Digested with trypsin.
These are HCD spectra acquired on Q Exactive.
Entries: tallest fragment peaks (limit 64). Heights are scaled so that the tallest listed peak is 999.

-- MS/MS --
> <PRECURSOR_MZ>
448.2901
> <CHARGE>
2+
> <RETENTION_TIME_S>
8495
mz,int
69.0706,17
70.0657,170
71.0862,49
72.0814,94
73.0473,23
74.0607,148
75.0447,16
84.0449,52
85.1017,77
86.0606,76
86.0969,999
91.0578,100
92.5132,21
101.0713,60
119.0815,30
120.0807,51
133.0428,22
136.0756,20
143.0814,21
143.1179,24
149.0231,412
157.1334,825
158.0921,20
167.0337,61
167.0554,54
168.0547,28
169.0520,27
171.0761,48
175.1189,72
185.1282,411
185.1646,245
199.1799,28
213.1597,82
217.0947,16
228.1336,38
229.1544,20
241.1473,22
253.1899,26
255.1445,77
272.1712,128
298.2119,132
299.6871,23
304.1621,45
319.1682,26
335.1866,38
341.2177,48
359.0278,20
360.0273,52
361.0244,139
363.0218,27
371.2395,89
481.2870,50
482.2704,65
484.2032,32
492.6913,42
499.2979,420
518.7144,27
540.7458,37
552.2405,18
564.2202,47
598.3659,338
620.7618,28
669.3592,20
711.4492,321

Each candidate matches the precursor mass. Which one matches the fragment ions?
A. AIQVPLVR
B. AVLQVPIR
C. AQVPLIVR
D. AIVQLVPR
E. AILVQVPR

AILVQVPR, choice E. Matched b and y fragment ions: 3 for A, 1 for B, 1 for C, 5 for D and 9 for E.

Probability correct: 0.99
Fragment assignments:
- 70.0657: immonium P
- 72.0814: immonium V
- 84.0449: immonium Q-NH3
- 86.0969: immonium L/I
- 101.0713: immonium Q
- 157.1334: a2
- 158.0921: y1-NH3
- 175.1189: y1
- 185.1282: b2
- 185.1646: internal LV-CO
- 213.1597: internal LV
- 228.1336: internal VQ
- 255.1445: y2-NH3
- 272.1712: y2
- 298.2119: b3
- 299.6871: y5++
- 341.2177: internal LVQ
- 371.2395: y3
- 481.2870: y4-H2O
- 482.2704: y4-NH3
- 499.2979: y4
- 598.3659: y5
- 711.4492: y6